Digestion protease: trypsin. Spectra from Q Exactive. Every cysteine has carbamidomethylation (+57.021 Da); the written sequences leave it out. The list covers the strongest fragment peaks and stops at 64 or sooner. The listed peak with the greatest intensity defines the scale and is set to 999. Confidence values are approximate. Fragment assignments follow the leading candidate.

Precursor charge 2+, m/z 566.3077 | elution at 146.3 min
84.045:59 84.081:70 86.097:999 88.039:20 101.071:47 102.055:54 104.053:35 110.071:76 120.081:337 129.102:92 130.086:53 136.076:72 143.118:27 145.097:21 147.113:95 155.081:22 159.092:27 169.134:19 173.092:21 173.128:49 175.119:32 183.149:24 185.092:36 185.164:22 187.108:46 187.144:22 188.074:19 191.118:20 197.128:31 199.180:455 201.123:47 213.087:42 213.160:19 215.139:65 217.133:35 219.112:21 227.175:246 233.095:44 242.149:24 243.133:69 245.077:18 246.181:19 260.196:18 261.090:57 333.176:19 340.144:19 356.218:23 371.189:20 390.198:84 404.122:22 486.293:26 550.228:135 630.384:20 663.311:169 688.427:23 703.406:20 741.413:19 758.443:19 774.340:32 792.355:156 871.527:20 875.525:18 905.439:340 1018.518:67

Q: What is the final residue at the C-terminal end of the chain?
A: Lysine, i.e. K.

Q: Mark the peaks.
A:
147.113 → y1+ +K
333.176 → y3+ +GE
390.198 → y4+ +G
550.228 → y5+ +C
663.311 → y6+ +L
792.355 → y7+ +E
905.439 → y8+ +L
1018.518 → y9+ +L
227.175 → b2+ +IL
129.102 → y1-H2O+
130.086 → y1-NH3+
774.340 → y7-H2O+
199.180 → a2+
215.139 → int. LE-CO
243.133 → int. LE
356.218 → int. LLE
404.122 → int. CGGE
84.045 → imm. E-H2O
84.081 → imm. K-NH3
86.097 → imm. L/I
102.055 → imm. E

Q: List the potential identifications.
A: ILLELCGGEK
Estimated probability: 99%

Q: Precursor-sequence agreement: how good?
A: Calculation gives m/z 566.3075, hence an error of +0.3 ppm.

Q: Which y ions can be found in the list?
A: y1, y3, y4, y5, y6, y7, y8 and y9.